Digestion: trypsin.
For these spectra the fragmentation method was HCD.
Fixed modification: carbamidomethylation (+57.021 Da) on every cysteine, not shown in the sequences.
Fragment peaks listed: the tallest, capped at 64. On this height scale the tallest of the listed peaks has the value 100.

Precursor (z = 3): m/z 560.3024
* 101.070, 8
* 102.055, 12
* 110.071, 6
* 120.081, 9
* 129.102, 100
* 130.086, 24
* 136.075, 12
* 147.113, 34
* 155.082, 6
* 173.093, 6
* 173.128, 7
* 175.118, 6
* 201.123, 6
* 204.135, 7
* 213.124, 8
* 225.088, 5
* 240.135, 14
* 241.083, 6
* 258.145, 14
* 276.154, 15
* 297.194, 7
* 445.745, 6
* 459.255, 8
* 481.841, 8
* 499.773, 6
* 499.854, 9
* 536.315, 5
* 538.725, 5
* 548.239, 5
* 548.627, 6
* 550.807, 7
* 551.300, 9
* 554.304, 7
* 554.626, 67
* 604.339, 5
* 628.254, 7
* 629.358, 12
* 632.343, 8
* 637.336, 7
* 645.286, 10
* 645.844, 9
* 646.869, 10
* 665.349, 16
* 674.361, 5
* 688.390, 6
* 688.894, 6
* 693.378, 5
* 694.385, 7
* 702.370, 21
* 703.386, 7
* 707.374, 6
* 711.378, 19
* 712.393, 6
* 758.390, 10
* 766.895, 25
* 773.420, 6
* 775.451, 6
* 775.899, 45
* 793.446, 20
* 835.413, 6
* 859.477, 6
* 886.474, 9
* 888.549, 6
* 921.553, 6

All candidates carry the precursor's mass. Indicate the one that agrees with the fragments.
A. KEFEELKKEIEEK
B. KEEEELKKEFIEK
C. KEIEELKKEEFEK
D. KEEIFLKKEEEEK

Selected: B, KEEEELKKEFIEK. b and y ions matched to peaks: 7 for A, 13 for B, 7 for C and 8 for D.

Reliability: 99%
Identified fragments:
102.055: imm E
120.081: imm F
129.102: y1-H2O+
130.086: y1-NH3+
147.113: y1+
240.135: b2-H2O+
258.145: b2+
276.154: y2+
536.315: y4+
554.304: prec-H2O+++
554.626: prec-NH3+++
628.254: b5-NH3+
645.844: b10++
646.869: y10++
665.349: y5+
693.378: b11-H2O++
702.370: b11++
711.378: y11++
758.390: b12-NH3++
766.895: b12++
775.899: y12++
793.446: y6+
921.553: y7+